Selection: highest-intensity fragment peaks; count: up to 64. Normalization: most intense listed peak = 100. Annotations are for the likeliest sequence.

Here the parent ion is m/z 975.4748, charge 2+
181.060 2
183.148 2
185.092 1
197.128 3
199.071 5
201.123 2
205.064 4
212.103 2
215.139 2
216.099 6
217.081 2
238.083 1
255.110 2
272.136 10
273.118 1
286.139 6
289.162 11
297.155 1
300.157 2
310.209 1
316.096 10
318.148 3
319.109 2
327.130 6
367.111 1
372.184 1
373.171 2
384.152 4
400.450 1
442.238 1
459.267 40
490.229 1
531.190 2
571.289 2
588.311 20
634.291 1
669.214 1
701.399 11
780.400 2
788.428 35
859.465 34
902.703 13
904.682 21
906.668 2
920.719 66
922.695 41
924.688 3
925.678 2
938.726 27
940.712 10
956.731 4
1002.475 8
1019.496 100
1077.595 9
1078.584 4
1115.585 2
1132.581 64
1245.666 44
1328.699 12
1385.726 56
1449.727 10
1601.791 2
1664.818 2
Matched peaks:
289.16	y2
459.27	y4
588.31	y5
701.40	y6
788.43	y7
859.47	y8
1019.50	y9
1132.58	y10
1245.67	y11
1449.73	y13
1664.82	y15
286.14	b3
373.17	b4
272.14	y2-17
442.24	y4-17
571.29	y5-17
1002.48	y9-17
1328.70	y12-64
1385.73	y13-64
199.07	int ES-18
201.12	int SI
205.06	int GM[+15.9949]
216.10	int SQ
217.08	int ES
255.11	int SQG-18
273.12	int SQG
300.16	int IEG
318.15	int GM[+15.9949]L
319.11	int C[+57.0215]AS
Top hit: GVESQGM[+15.9949]LLC[+57.0215]ASIEGINR
Chance of being right: 99%
Calculated mass: 1948.9346 Da
Error: +0.2 ppm
Matched intensity: 66%
Backbone bonds with an ion: 12 of 17
Protein match: Tyrosine--tRNA ligase, cytoplasmic (YARS1, P54577)
Position in protein: 433-450
Neutral mass: 1948.935 Da
Residues the ladder does not order: G1-E3, G6-M7, G15-I16, N17-R18

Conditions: Species sampled: Homo sapiens. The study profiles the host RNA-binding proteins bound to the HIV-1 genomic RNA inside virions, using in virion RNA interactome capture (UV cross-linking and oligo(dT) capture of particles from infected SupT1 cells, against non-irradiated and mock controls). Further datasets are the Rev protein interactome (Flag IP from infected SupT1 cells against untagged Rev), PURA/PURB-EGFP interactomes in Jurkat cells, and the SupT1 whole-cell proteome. Digestion of the proteins employed trypsin. The measurements were made on Q Exactive. Fragment m/z values are singly charged equivalents where a charge could be assigned, and as recorded otherwise.